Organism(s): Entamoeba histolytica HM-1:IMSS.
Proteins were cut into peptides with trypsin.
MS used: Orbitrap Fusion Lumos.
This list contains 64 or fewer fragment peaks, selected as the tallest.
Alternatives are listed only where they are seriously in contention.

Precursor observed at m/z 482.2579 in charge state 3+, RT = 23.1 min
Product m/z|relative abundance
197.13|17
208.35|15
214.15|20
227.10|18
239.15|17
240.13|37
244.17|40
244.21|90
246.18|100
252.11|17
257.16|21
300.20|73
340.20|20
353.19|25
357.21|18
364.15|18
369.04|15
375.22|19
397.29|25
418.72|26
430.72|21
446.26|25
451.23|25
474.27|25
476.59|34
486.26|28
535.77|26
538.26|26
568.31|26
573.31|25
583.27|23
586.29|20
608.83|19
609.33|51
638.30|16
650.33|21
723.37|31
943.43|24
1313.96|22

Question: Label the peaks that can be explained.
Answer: 246.18 = y2+; 375.22 = y3+; 446.26 = y4+; 609.33 = y5+; 723.37 = y6+; 430.72 = y7++; 538.26 = y9++; 257.16 = b2+; 418.72 = b7++; 535.77 = b9++; 357.21 = y3-H2O+; 586.29 = y10-NH3++; 239.15 = b2-H2O+; 240.13 = b2-NH3+; 568.31 = b5-NH3+; 353.19 = b6-NH3++; 476.59 = prec-NH3+++; 252.11 = internal NH; 364.15 = internal YAE

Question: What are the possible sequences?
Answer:
1) KQITNHNYAEVK	99%

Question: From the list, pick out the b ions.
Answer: b2, b7 and b9.

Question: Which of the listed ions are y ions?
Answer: y2, y3, y4, y5, y6, y7 and y9.

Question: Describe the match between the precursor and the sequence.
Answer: Expected m/z 482.2563; deviation +3.3 ppm.